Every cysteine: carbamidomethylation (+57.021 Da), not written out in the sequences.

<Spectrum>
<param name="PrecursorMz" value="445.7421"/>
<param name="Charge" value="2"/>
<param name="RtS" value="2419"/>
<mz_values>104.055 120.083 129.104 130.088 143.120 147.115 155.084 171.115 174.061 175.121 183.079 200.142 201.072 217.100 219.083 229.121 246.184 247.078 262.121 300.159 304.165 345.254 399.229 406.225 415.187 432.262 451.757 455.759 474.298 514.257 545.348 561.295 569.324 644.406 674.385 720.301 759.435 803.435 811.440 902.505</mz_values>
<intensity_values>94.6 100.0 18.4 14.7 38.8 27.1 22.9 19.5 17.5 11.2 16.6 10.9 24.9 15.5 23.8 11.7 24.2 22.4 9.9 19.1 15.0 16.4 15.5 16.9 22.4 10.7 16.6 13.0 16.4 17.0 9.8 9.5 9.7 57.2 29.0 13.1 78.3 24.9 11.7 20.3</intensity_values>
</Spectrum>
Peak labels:
m/z 147.12: y1 +K
m/z 246.18: y2 +V
m/z 345.25: y3 +V
m/z 474.30: y4 +E
m/z 644.41: y6 +GI
m/z 759.44: y7 +D
m/z 247.08: b2 +MD
m/z 129.10: y1-H2O
m/z 130.09: y1-NH3
m/z 219.08: a2
m/z 300.16: int GIE
m/z 399.23: int GIEV
m/z 415.19: int DGIE
m/z 104.06: imm M
Putative IDs:
  MDGIEVVK | 99%
Modified residues: none
Formula: C38H67N9O13S
Calculated mass: 889.4579 Da
Mass error: +13.2 ppm
Intensity explained: 47%
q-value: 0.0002
Observed mass: 889.470 Da
Further peaks fit a co-eluting peptide: FNAVVEEIKER (3+, m/z 445.25): y1 175.12, b2 262.12, y2 304.17, y3 432.26, y4 545.35, y6 803.44, y7 902.51

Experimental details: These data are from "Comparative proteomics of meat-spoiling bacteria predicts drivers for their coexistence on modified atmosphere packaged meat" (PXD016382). The sample: material: bacterial cells; medium: meat simulation medium; time: exponential growth phase. For digestion, trypsin was used. Data were collected with HCD fragmentation on Q Exactive HF-X.